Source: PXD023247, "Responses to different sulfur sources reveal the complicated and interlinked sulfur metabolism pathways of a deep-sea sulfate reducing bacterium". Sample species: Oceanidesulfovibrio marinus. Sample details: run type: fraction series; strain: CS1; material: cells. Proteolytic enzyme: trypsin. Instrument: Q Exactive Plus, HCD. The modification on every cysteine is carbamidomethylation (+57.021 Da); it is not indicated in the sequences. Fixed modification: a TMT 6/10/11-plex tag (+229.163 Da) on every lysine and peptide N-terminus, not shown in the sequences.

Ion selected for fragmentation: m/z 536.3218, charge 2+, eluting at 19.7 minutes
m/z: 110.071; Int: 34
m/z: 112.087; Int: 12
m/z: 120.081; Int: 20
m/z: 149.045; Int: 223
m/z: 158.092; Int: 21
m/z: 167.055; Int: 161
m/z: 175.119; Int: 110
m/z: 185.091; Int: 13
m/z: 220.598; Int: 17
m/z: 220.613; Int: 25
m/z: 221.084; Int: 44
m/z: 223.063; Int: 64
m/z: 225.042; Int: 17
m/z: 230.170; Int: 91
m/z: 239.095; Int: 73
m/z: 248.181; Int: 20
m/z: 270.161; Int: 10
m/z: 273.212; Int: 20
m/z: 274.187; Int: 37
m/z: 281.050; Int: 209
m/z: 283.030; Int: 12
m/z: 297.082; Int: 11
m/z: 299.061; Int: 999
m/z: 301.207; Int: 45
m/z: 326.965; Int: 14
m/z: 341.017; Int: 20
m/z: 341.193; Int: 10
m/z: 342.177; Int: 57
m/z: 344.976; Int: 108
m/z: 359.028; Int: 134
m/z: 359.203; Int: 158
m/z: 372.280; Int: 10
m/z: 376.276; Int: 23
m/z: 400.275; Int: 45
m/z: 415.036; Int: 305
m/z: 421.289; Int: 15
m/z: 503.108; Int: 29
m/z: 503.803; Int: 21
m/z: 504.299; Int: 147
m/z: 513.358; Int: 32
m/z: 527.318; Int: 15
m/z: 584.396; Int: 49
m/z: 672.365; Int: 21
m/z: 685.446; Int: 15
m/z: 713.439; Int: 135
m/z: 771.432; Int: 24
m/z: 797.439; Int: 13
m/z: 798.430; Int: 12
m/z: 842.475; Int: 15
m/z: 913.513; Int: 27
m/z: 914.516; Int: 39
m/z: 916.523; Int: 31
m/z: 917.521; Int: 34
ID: AVLAEPSR
Estimated probability: 99%
Runners-up: none
Chemical formula: C44[13C]4H83N12[15N]O14
Precursor error: +0.3 ppm
Matched intensity: 23%
Bonds covered: 6 of 7
From protein: Methyltransferase (DQK91_09830, A0A6P1ZHY2)
Location: 196-203
Species: Oceanidesulfovibrio marinus
Observed mass: 1070.629 Da
Order not fixed by the main ion series: P6-S7
Matched peaks: 359.20: y3; 713.44: b5; 175.12: y1; 230.17: intact tag; 342.18: y3-NH3; 584.40: b4; 400.28: b2; 301.21: b1; 513.36: b3; 771.43: y7; 672.37: y6; 158.09: y1-NH3; 273.21: a1; 685.45: a5; 527.32: parent-H2O²⁺; 112.09: R-NH3 immonium; 372.28: a2; 341.19: y3-H2O